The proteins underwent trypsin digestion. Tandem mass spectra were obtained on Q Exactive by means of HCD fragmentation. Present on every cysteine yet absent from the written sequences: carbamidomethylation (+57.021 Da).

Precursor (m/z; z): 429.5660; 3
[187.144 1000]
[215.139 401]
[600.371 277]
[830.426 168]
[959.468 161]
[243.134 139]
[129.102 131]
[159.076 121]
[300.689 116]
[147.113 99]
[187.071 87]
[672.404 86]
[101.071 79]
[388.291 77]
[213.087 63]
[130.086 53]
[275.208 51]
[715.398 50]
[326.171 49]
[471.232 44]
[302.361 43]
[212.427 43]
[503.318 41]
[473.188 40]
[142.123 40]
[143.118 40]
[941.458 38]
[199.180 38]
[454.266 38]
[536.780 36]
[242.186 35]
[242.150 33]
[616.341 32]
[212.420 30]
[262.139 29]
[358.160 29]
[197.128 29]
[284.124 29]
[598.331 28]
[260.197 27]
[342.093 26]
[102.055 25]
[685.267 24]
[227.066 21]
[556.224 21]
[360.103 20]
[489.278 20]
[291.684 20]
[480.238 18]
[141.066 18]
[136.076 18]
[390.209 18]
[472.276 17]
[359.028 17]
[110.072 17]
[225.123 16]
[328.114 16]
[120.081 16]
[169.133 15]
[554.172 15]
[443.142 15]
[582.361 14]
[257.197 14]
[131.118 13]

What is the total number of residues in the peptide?
Number of residues: 11.

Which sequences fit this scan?
TIIEDDPDLKK, probability 0.99

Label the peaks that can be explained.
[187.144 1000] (a2+)
[215.139 401] (b2+)
[600.371 277] (y5+)
[830.426 168] (y7+)
[959.468 161] (y8+)
[243.134 139] (internal IE)
[129.102 131] (y1-H2O+)
[159.076 121] (?)
[300.689 116] (y5++)
[147.113 99] (y1+)
[187.071 87] (?)
[672.404 86] (?)
[101.071 79] (?)
[388.291 77] (y3+)
[213.087 63] (internal DP)
[130.086 53] (y1-NH3+)
[275.208 51] (y2+)
[715.398 50] (y6+)
[326.171 49] (internal PDL)
[471.232 44] (y8-H2O++)
[302.361 43] (?)
[212.427 43] (?)
[503.318 41] (y4+)
[473.188 40] (internal IEDD)
[142.123 40] (?)
[143.118 40] (?)
[941.458 38] (y8-H2O+)
[199.180 38] (?)
[454.266 38] (internal PDLK)
[536.780 36] (y9++)
[242.186 35] (internal LK)
[242.150 33] (?)
[616.341 32] (?)
[212.420 30] (?)
[262.139 29] (?)
[358.160 29] (internal IED)
[197.128 29] (b2-H2O+)
[284.124 29] (?)
[598.331 28] (?)
[260.197 27] (?)
[342.093 26] (internal EDD-H2O)
[102.055 25] (E immonium)
[685.267 24] (?)
[227.066 21] (?)
[556.224 21] (?)
[360.103 20] (internal EDD)
[489.278 20] (?)
[291.684 20] (y5-H2O++)
[480.238 18] (y8++)
[141.066 18] (?)
[136.076 18] (?)
[390.209 18] (?)
[472.276 17] (?)
[359.028 17] (?)
[110.072 17] (?)
[225.123 16] (internal IE-H2O)
[328.114 16] (internal DDP)
[120.081 16] (?)
[169.133 15] (?)
[554.172 15] (?)
[443.142 15] (internal DDPD)
[582.361 14] (y5-H2O+)
[257.197 14] (y2-H2O+)
[131.118 13] (?)

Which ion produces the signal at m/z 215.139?
The peak at m/z 215.139 belongs to b2+, i.e. the first 2 residues (TI), charge 1+.

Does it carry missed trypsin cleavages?
It contains 1, located after K10.

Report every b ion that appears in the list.
b2.